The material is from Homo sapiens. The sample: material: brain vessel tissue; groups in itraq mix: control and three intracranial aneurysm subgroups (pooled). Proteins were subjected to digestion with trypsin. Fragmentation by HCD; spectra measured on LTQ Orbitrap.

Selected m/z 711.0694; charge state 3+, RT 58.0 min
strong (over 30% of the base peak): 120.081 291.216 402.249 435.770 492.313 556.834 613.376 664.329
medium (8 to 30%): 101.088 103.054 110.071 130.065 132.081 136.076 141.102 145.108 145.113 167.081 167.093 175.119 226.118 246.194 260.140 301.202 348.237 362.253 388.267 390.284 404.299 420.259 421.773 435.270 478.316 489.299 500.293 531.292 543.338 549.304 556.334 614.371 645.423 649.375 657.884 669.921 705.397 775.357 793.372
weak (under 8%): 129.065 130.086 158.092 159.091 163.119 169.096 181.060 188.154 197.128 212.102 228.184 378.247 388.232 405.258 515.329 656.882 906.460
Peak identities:
- 291.216: y1 +K[iTRAQ4plex]
- 420.259: y2 +E
- 549.304: y3 +E
- 664.329: y4 +D
- 793.372: y5 +E
- 906.460: y6 +I
- 260.140: b1 +[iTRAQ4plex]-D
- 645.423: b3 +IK[iTRAQ4plex]
- 435.770: b5(2+) +PQ
- 492.313: b6(2+) +L
- 556.834: b7(2+) +E
- 613.376: b8(2+) +L
- 669.921: b9(2+) +I
- 402.249: y2-18
- 531.292: y3-18
- 775.357: y5-18
- 705.397: parent-17(3+)
- 226.118: internal-PQ
Rank 1: [iTRAQ4plex]-DIK[iTRAQ4plex]PQLELIEDEEK[iTRAQ4plex] - near certain
Modifications: an iTRAQ 4-plex tag on the N-terminus, an iTRAQ 4-plex tag on K3 and an iTRAQ 4-plex tag on K14; Calculated mass: 2130.1785 Da; Share of listed intensity explained: 53%; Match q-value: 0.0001; From protein: Microtubule-associated protein 1B (MAP1B, P46821); Protein positions: 853-866; Residues whose order the peaks leave open: I2-K3, P4-Q5